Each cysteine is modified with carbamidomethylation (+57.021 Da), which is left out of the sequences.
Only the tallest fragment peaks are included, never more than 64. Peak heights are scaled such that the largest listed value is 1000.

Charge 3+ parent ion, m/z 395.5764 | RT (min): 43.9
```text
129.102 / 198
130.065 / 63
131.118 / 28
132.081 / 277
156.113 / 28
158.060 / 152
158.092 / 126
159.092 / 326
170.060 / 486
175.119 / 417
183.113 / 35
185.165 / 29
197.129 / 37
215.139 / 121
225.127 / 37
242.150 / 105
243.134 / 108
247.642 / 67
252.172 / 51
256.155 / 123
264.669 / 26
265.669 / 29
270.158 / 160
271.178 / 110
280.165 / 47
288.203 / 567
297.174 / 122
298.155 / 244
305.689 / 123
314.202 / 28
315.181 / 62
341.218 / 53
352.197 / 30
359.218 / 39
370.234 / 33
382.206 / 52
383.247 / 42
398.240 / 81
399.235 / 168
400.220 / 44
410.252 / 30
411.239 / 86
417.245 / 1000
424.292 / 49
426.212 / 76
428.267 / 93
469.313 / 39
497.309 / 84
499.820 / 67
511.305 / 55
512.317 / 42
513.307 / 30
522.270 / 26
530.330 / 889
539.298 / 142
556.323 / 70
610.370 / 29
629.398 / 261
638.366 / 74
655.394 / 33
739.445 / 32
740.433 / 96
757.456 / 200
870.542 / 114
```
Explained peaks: y1 +R at 175.119, y2 +L at 288.203, y3 +E at 417.245, y4 +L at 530.330, y4^2 at 265.669, y5 +V at 629.398, y6 +Q at 757.456, y7 +L at 870.542, y8^2 +K at 499.820, b2 +WK at 315.181, b2^2 at 158.092, b3 +L at 428.267, b4 +Q at 556.323, b5 +V at 655.394, y2-NH3 at 271.178, y3-H2O at 399.235, y3-NH3 at 400.220, y4-H2O at 512.317, y4-NH3 at 513.307, y6-H2O at 739.445, y6-NH3 at 740.433, b2-H2O at 297.174, b2-NH3 at 298.155, b3-H2O at 410.252, b3-NH3 at 411.239, b4-NH3 at 539.298, b5-NH3 at 638.366, int. LE-CO at 215.139, int. LQ at 242.150, int. LE at 243.134, int. LQV at 341.218, int. KLQV at 469.313, immonium W at 159.092
Candidates, best first:
1. WKLQVLELR 99%
Modified residues: none
Calculated monoisotopic mass: 1183.7077 Da
Bonds covered: 8 of 8
Residues the ladder does not order: none

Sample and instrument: The sample: run type: standard. Fragmentation technique: HCD. Material: synthetic peptides.